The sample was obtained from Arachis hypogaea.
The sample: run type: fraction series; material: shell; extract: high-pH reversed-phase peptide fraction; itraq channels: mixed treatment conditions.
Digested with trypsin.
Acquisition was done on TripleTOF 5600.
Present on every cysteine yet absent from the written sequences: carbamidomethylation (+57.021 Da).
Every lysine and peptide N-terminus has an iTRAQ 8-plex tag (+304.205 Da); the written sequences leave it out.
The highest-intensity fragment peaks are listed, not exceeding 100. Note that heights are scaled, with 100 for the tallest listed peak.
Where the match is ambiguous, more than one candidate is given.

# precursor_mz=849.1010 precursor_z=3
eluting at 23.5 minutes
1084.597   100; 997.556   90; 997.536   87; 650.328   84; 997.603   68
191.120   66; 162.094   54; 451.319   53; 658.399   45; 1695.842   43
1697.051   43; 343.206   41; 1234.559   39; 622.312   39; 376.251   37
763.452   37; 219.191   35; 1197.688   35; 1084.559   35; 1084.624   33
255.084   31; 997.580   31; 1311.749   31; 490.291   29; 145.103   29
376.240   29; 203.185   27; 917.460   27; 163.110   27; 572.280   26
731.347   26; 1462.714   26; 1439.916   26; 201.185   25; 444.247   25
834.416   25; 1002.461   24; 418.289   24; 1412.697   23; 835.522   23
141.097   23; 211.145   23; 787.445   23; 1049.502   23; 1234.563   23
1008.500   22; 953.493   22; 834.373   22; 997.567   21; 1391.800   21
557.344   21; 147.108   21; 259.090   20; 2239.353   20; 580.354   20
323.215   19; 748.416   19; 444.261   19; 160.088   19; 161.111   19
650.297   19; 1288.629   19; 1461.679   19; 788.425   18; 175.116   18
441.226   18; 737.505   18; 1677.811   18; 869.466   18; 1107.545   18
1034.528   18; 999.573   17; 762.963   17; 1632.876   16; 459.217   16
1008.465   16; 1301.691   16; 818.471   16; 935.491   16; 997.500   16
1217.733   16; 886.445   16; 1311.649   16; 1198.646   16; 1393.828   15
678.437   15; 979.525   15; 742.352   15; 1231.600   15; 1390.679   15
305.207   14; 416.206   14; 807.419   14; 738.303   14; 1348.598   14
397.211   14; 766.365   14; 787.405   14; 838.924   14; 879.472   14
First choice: ANCPSTGGNANLSPLETLTPAR
ID confidence: firm
Other possibilities: n/a
Precursor error: -3.8 ppm
Intensity explained: 24%
Protein: Peroxidase (Ahy_B08g093316, A0A444Y5S7)
Precursor neutral mass: 2544.281 Da
Residues whose order the peaks leave open: P4-S5, T6-G8, N9-A10, P14-L15, P20-A21
Annotation: y1 at 175.116 | y3 at 343.206 | y4 at 444.261 | y5 at 557.344 | y6 at 658.399 | y7 at 787.445 | y9 at 997.567 | y10 at 1084.597 | y11 at 1197.688 | y12 at 1311.749 | b1 at 376.251 | b2 at 490.291 | b3 at 650.328 | b5 at 834.416 | b8 at 1049.502 | b10 at 1234.563 | b11 at 1348.598 | b12 at 1461.679 | b6-H2O at 917.460